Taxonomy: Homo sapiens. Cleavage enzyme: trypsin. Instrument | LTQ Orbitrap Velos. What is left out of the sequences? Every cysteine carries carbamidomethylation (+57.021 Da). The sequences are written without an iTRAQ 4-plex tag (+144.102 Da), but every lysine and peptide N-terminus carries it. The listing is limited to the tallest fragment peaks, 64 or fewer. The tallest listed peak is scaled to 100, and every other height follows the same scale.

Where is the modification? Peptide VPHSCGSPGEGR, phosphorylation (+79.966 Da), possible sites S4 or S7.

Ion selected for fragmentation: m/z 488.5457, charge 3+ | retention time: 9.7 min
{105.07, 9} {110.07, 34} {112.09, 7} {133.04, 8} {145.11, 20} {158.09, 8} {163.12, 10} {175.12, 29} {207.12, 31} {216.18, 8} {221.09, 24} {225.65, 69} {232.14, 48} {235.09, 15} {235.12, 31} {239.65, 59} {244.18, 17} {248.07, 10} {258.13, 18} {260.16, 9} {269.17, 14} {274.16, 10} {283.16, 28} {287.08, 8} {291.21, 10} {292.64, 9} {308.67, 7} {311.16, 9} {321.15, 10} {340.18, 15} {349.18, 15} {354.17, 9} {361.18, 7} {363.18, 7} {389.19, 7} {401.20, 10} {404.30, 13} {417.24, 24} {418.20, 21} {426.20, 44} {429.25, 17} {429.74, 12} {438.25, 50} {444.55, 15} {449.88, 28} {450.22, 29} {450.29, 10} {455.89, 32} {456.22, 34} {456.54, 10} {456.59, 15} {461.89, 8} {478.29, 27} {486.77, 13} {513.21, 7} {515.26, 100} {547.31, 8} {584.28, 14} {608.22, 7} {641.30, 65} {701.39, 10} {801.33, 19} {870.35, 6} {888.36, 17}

The residue carrying it is S7: VPHSCGS[Phospho]PGEGR. There is a fit between b4++ at 283.16 and b5++ at 363.18 and S7, and none between b4++ at 283.16 and b5++ at 363.18 and S4.

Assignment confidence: firm
Marked peaks: 515.26 is y5 | 641.30 is y7-H3PO4 | 239.65 is b3++ | 232.14 is y2 | 426.20 is b7-H3PO4++ | 456.22 is p-H3PO4+++ isotope | 110.07 is imm(H) | 455.89 is p-H3PO4+++ | 207.12 is int(PH-CO) | 235.12 is int(PH) | 175.12 is y1 | 283.16 is b4++ | 478.29 is b3 | 418.20 is y4 | 145.11 is whole tag | 801.33 is y8-H3PO4 | 258.13 is y5++ | 244.18 is b1 | 888.36 is y9-H3PO4 | 584.28 is y6-H3PO4 | 274.16 is b4-H2O++ | 321.15 is y7-H3PO4++ | 450.29 is a3 | 248.07 is int(SC) | 354.17 is b5-H2O++ | 292.64 is y6-H3PO4++ | 216.18 is a1 | 547.31 is b4-H2O | 158.09 is y1-NH3 | 133.04 is imm(C(cam)) | 363.18 is b5++ | 513.21 is y10-H3PO4++ | 361.18 is y3 | 112.09 is imm(R-NH3)